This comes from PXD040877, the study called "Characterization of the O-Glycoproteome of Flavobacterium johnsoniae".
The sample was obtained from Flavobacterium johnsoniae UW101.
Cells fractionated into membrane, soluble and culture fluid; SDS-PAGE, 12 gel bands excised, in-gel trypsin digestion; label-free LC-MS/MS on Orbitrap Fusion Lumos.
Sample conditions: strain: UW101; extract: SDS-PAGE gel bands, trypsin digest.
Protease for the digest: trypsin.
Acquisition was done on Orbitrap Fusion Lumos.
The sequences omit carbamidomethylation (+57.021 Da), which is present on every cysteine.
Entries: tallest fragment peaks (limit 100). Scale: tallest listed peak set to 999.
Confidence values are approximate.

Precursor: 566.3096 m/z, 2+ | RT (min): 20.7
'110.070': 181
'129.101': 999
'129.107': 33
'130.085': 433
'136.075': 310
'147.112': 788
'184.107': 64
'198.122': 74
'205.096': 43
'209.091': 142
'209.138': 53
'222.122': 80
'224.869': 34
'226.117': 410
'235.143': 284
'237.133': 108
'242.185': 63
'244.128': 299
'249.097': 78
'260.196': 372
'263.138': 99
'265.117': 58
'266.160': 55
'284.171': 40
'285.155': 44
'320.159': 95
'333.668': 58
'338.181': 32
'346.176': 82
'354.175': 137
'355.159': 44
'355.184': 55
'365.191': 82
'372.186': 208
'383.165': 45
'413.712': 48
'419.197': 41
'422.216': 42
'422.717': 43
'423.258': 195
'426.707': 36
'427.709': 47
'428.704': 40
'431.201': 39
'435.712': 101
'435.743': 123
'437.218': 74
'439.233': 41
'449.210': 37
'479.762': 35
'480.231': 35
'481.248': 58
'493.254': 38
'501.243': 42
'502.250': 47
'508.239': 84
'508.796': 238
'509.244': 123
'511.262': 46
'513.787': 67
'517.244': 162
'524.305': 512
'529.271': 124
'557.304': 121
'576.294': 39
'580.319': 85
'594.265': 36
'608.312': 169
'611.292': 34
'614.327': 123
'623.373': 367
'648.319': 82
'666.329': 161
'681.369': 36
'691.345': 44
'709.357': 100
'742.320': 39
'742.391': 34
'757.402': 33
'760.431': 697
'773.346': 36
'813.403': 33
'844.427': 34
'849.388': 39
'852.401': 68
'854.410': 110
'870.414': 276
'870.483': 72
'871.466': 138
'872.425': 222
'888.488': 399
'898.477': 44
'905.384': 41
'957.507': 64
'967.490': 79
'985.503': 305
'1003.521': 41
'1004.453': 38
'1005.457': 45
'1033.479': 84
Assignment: DKQHVTYLK
Chance of being right: 99%
Chemical formula: C51H82N14O15; Error: -3.3 ppm; Bond coverage: 8 of 8; Source protein: Lipoprotein-releasing system permease protein (Fjoh_1070, A5FL11); Location: 78-86
Ion assignments:
immonium H	110.07
y1-H2O	129.10
y1-NH3	130.09
immonium Y	136.08
y1	147.11
int(HV-CO)	209.14
b2-H2O	226.12
int(HV)	237.13
y2-H2O	242.19
b2	244.13
y2	260.20
int(TY)	265.12
int(HVT)	338.18
b6-H2O++	346.18
b3-H2O	354.18
b3-NH3	355.16
b6++	355.18
int(QHV)	365.19
b3	372.19
y3	423.26
b7-H2O++	427.71
y7-H2O++	435.74
a4	481.25
b8++	493.25
int(HVTY)	501.24
y8++	508.80
b4	509.24
y4	524.31
parent-H2O++	557.30
a5	580.32
b5	608.31
y5	623.37
a6	681.37
b6-H2O	691.35
b6	709.36
y6	760.43
a7	844.43
b7-H2O	854.41
y7-H2O	870.48
y7-NH3	871.47
b7	872.43
y7	888.49
a8	957.51
b8-H2O	967.49
b8	985.50
Likely interfering peptide: VYGFHGTSHK, 2+, precursor 566.78. Ions: b2 263.14, y2 284.17, b3 320.16, y5 529.27, y6 666.33, b8 849.39, y8 870.41, y9 1033.48